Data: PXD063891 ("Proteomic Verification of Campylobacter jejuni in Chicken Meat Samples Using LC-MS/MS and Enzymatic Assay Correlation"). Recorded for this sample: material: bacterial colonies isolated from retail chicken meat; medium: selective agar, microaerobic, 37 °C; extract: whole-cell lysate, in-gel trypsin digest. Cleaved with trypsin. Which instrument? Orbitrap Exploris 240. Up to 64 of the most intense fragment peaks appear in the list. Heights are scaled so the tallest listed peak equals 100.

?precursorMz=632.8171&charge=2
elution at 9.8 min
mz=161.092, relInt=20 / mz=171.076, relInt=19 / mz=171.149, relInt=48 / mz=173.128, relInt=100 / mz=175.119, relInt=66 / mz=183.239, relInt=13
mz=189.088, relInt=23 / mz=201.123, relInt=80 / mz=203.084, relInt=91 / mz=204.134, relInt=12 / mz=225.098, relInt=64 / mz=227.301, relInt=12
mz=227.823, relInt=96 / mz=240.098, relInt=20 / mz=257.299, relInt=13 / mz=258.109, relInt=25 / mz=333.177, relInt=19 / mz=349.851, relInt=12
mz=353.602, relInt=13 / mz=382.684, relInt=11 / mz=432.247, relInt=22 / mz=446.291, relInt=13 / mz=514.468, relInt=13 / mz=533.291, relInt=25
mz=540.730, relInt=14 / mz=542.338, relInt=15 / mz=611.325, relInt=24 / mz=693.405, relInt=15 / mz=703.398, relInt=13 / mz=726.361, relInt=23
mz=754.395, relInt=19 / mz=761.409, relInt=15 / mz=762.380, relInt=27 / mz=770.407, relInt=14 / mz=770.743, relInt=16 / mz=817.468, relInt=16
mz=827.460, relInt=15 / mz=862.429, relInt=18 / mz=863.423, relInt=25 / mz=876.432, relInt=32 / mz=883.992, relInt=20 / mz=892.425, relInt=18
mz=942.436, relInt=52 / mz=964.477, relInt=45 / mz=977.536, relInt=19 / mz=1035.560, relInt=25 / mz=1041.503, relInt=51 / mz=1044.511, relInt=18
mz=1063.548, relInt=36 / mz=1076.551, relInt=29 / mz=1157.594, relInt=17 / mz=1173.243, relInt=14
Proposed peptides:
#1 STSLDDITVEGK: 0.99
PTMs: none
Elemental formula: C52H89N13O23
Backbone bonds with an ion: 7 of 11
Precursor neutral mass: 1263.620 Da
Explained peaks: y2 = 204.134, y3 = 333.177, y4 = 432.247, y5 = 533.291, y7 = 761.409, y8 = 876.432, y10 = 1076.551, b2 = 189.088, b2-H2O = 171.076, b3-H2O = 258.109, a2 = 161.092